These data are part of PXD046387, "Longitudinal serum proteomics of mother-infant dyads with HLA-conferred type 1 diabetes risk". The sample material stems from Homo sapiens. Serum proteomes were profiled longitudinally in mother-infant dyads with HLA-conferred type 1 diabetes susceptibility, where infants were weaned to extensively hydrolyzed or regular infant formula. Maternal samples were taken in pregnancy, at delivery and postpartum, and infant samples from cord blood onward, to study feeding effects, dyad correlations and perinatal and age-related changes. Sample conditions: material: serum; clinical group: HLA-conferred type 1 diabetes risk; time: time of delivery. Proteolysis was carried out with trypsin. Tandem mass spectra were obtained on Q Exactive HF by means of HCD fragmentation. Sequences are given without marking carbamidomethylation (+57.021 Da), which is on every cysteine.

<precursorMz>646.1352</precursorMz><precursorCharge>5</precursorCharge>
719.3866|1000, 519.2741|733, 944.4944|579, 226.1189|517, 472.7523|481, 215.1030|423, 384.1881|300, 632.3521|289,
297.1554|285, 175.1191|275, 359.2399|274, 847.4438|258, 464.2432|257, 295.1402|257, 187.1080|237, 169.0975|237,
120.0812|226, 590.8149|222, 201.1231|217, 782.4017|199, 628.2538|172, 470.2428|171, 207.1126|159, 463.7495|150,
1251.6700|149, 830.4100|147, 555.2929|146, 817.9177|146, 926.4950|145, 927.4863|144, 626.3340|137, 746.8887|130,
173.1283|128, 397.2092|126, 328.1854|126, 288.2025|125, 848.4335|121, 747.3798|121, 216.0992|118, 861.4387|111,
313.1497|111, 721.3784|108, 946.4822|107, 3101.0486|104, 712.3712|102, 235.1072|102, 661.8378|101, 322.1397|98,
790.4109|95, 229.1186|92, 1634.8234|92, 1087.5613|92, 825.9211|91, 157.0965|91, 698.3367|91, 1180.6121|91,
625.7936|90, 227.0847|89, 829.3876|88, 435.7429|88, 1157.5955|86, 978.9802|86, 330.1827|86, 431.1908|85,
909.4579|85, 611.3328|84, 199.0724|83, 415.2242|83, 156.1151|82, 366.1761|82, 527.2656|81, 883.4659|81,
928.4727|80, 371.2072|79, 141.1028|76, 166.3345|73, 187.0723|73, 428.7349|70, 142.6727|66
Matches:
1) VDLSFSPAQSPPASHAHLQVAAAPQSLCALR (prob. 90%)
Formula: C141H224N42O43S | Theoretical neutral mass: 3225.6353 Da | Error: +1.3 ppm | Share of listed intensity explained: 66% | Taxon: Homo sapiens | Measured neutral mass: 3225.640 Da
Annotated peaks:
175.1191 y1
288.2025 y2
359.2399 y3
519.2741 y4
632.3521 y5
719.3866 y6
847.4438 y7
944.4944 y8
472.7523 y8++
1157.5955 y11
215.1030 b2
328.1854 b3
415.2242 b4
830.4100 y7-NH3
926.4950 y8-H2O
927.4863 y8-NH3
463.7495 y8-H2O++
464.2432 y8-NH3++
397.2092 b4-H2O
187.1080 a2
141.1028 internal PA-CO
169.0975 internal PA
173.1283 internal LS-CO
201.1231 internal LS
207.1126 internal SF-CO
216.0992 internal QS
226.1189 internal PQ
229.1186 internal DL
235.1072 internal SF
295.1402 internal QSP-H2O
297.1554 internal PAQ
313.1497 internal QSP
322.1397 internal SFS
384.1881 internal SPAQ
120.0812 imm(F)